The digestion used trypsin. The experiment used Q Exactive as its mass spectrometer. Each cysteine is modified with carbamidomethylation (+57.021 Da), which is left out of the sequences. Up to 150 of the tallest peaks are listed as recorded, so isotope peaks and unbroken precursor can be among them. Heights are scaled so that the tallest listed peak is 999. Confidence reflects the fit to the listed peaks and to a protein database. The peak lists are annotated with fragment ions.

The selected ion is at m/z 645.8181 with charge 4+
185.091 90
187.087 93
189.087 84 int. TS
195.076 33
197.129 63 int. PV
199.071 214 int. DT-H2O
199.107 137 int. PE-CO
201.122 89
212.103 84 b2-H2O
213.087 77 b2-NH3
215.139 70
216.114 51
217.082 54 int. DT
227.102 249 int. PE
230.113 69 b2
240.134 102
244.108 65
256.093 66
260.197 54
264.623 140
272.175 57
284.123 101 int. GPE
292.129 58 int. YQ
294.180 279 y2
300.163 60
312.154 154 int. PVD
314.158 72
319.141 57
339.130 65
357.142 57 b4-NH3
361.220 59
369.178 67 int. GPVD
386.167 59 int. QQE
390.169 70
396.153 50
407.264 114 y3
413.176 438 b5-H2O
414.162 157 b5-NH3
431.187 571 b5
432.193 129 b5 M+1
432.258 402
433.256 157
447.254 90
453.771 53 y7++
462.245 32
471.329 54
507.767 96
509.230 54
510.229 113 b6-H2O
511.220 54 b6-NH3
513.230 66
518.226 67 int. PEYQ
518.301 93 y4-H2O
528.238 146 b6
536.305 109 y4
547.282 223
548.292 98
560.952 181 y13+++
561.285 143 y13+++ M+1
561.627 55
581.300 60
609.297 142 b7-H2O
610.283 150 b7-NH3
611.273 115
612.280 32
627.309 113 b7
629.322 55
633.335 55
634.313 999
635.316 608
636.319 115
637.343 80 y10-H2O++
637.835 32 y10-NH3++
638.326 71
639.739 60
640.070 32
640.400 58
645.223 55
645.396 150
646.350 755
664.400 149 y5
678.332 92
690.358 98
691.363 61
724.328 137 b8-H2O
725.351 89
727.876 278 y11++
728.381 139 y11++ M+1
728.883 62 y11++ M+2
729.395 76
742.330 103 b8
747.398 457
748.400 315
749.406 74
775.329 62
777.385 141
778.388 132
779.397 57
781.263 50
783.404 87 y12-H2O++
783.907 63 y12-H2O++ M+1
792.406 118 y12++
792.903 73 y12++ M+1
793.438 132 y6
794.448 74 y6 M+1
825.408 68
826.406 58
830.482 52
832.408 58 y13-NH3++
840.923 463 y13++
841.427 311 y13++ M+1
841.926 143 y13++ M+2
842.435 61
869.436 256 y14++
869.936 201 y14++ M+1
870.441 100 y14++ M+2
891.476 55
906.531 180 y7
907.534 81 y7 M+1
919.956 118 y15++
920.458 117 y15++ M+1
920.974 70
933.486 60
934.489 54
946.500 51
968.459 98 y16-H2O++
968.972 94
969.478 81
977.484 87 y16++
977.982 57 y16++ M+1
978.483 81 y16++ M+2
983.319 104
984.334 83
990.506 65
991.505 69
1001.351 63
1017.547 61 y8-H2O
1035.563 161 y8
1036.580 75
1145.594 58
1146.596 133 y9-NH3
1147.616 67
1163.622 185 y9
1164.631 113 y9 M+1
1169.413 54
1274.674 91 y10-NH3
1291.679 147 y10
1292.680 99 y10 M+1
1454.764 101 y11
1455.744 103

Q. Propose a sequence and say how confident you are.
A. QTSGGPVDTGPEYQQELEKELFK - 0.99

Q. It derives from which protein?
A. ATP synthase peripheral stalk subunit F6, mitochondrial (ATP5PF, F7E138, Macaca mulatta), residues 63 to 85 (not unique: other genes encoding it, 1).

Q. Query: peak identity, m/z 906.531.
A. It is y7 at m/z 906.531: the last 7 residues (LEKELFK), charge 1+.

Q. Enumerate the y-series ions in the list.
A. y2, y3, y4, y5, y6, y7, y8, y9, y10, y11, y12, y13, y14, y15 and y16.